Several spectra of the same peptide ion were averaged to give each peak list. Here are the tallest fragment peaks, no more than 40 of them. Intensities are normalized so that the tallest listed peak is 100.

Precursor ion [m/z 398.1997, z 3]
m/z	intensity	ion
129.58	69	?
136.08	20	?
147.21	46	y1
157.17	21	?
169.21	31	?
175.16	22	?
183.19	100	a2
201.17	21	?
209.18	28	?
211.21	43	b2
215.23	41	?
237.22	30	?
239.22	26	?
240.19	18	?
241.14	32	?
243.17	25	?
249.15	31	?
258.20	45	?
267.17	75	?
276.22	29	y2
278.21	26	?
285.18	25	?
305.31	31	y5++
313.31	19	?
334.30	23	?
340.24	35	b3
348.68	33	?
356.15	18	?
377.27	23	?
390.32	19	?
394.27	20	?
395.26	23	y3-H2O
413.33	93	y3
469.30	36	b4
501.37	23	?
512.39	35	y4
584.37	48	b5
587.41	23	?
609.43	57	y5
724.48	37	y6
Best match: PLEEDPVHEK (prob. 0.99)
Modified residues: none | Explained intensity: 44% | Cleavages seen: 8 of 9

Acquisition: Sampled organism(s): Zea mays. Fragmentation mode: HCD. The fragment scans are low resolution (about ±0.5 m/z).